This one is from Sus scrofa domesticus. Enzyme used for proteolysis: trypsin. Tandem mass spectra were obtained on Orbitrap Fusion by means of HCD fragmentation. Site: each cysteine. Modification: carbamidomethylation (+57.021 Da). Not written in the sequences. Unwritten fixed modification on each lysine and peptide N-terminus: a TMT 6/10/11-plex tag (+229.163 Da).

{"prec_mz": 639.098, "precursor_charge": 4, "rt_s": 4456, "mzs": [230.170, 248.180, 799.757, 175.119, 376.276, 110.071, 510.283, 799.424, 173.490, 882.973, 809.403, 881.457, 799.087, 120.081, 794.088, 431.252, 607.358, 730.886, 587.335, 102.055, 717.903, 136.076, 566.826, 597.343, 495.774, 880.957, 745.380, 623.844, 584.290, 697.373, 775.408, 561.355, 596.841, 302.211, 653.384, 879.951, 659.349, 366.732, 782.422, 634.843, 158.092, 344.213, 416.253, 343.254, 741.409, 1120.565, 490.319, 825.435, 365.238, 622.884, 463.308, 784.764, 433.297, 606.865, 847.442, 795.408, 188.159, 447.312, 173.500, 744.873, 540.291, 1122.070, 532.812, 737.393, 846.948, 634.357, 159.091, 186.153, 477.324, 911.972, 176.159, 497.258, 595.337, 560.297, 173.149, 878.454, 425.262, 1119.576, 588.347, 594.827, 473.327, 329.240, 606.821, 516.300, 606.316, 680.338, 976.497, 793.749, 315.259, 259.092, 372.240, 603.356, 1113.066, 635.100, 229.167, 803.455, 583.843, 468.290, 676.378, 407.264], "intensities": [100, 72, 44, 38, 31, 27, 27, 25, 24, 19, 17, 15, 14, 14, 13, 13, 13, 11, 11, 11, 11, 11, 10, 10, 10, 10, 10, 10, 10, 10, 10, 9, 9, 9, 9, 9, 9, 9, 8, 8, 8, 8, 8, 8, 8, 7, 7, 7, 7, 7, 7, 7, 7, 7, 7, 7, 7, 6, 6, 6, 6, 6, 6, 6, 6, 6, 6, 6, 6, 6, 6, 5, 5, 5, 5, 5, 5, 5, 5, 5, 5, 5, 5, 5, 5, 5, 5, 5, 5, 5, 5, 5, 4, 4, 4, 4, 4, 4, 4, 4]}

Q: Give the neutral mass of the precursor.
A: Taking the proton mass 1.00728 off the m/z and then multiplying by 4 gives 2552.363 Da.

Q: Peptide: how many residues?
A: Residues: 15.

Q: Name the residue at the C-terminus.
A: R, arginine.

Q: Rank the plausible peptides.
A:
* NSFKEQLEEEEEAKR (confident, 99%)

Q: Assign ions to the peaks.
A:
  102.055 imm(E)
  120.081 imm(F)
  158.092 y1-NH3
  175.119 y1
  230.170 intact tag
  302.211 y3^2
  344.213 b1
  366.732 y4^2
  431.252 b2
  468.290 b4^2
  495.774 y6^2
  497.258 y10^3
  532.812 b5^2
  560.297 y7^2
  596.841 b6^2
  597.343 b6^2 isotope
  634.843 parent-NH3^4
  653.384 b7^2
  659.349 y12^3
  717.903 b8^2
  737.393 y14^3
  745.380 y10^2
  782.422 b9^2
  793.749 b14^3
  794.088 b14^3 isotope
  846.948 b10^2
  847.442 b10^2 isotope
  1119.576 y7

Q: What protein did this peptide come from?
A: Myosin-9 (MYH9, A0A8D1E3F8), residues 1430 to 1444; the same sequence is also encoded elsewhere (other genes: 13).

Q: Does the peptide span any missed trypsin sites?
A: 2 missed, following K4 and K14.